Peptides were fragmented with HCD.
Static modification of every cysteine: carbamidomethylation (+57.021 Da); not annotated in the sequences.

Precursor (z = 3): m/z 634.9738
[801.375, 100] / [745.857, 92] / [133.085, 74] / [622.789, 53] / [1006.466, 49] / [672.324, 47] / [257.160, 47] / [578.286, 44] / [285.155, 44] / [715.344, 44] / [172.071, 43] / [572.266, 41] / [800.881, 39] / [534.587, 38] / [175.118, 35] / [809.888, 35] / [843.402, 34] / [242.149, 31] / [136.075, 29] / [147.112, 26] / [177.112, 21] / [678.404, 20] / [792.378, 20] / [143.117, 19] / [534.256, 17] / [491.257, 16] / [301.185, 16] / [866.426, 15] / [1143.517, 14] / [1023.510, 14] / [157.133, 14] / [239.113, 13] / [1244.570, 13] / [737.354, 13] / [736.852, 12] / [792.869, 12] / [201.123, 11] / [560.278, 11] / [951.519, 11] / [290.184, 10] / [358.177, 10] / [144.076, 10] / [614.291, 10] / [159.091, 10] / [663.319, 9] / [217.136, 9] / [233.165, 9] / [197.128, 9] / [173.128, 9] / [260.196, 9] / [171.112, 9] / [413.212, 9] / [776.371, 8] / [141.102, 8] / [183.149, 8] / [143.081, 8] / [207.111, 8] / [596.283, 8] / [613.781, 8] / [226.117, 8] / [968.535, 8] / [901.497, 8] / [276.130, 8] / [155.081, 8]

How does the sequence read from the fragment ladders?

At charge 3+, a precursor m/z of 634.9738 gives a neutral mass of 1901.900 Da.

y series, reading in from the C-terminus, initial value water plus a proton (19.018):
y1 175.118: +156.100 = R
y ion 491.257: +316.139 = maybe C(+57.02) + R; order not shown
y ion 578.286: +87.029 = S
y ion 715.344: +137.058 = H
y ion 843.402: +128.058 = Q
y ion 1006.466: +163.064 = Y
y ion 1143.517: +137.051 = H
y ion 1244.570: +101.053 = T
Delta (MH+ - last y): 658.34 = a gap, left open

b-ion series, N-terminus onward, starting at 1.007 (a proton):
b2 172.071: +171.064 = maybe G + N; order not shown
b3 285.155: +113.084 = L/I
b4 413.212: +128.057 = Q
b5 560.278: +147.066 = F

Across the two ladders, b 560.278 to the complement of y 1244.570: 99.07 = V

That gives {171.064}LQFVTHYQHS{316.139}R; these steps do not settle the rest. Read L as L or I.

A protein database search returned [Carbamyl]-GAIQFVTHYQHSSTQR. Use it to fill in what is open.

Gap 171.064 -> [Carbamyl]-GA (171.064)
Gap 316.139 -> STQ (316.138)
Peptide mass: 1901.913 Da (calculated).

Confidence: 99%
Labelled peaks: [(136.075, "immonium Y"), (144.076, "a2"), (172.071, "b2"), (173.128, "int VT-CO"), (175.118, "y1"), (201.123, "int VT"), (239.113, "int TH"), (242.149, "int IQ"), (257.160, "a3"), (276.130, "int QF"), (285.155, "b3"), (358.177, "y6(2+)"), (413.212, "b4"), (491.257, "y4"), (560.278, "b5"), (572.266, "y9(2+)"), (578.286, "y5"), (613.781, "y10-H2O(2+)"), (622.789, "y10(2+)"), (663.319, "b11(2+)"), (672.324, "y11(2+)"), (715.344, "y6"), (736.852, "y12-H2O(2+)"), (737.354, "y12-H2O(2+) 13C"), (745.857, "y12(2+)"), (800.881, "b14(2+)"), (801.375, "y13-NH3(2+)"), (809.888, "y13(2+)"), (843.402, "y7"), (866.426, "y14(2+)"), (1006.466, "y8"), (1143.517, "y9"), (1244.570, "y10")]